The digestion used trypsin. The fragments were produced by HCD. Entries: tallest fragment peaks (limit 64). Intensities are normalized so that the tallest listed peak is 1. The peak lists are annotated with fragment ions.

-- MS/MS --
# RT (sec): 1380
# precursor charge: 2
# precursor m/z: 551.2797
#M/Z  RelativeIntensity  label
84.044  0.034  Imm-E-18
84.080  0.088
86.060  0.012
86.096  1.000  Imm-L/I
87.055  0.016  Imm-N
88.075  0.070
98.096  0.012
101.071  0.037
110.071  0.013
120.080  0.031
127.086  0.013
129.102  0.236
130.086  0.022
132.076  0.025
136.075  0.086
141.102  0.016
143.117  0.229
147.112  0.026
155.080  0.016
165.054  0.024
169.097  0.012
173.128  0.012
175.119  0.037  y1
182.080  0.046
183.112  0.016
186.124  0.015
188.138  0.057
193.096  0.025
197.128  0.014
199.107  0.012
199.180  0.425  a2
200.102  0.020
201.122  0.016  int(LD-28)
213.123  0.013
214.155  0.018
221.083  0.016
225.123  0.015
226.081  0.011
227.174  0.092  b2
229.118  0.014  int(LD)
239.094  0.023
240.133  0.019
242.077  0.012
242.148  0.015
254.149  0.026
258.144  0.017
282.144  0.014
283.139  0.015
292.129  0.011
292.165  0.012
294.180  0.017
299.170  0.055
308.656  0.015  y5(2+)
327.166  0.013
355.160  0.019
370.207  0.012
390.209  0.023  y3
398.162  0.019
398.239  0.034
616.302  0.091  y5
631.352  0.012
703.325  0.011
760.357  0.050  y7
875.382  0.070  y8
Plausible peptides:
* ILDGSPENTR (medium)
Neutral mass: 1100.545 Da